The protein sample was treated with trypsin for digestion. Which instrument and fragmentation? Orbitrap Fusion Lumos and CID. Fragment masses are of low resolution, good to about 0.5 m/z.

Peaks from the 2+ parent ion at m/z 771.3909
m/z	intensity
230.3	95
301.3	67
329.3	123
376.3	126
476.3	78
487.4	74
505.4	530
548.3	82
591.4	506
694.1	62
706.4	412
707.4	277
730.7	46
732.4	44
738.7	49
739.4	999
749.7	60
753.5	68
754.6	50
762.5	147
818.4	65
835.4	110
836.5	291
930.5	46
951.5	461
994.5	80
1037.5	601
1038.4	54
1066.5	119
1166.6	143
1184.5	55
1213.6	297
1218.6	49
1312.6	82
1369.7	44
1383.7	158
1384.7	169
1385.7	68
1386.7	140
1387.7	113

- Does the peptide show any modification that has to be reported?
  Reportable modification: yes; a TMT 6/10/11-plex tag on the N-terminus and a TMT 6/10/11-plex tag on K9.

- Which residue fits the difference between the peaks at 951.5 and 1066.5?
  The spacing comes out at 115.0. That corresponds to aspartate (D), residue mass 115.0.

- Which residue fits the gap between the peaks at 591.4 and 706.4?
  The gap is 115.0, which matches aspartate (D), residue mass 115.0.

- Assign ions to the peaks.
  y1 +K[TMT6plex] (376.3), y2 +E (505.4), y4 +SD (707.4), y5 +E (836.5), y6 +D (951.5), y7 +D (1066.5), y8 +F (1213.6), b1 +[TMT6plex]-V (329.3), b3 +FD (591.4), b4 +D (706.4), b5 +E (835.4), b7 +SD (1037.5), b8 +E (1166.6), y2-H2O (487.4), y5-H2O (818.4), a1 (301.3), p-H2O²⁺ (762.5), b7 13C (1038.4)

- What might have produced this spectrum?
  [TMT6plex]-VFDDESDEK[TMT6plex] - 99%

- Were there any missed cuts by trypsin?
  None present.

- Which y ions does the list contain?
  y1, y2, y4, y5, y6, y7 and y8.

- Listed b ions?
  b1, b3, b4, b5, b7 and b8.

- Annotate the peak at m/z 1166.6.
  Peak m/z 1166.6 -> b8: the first 8 residues (VFDDESDE), charge 1+.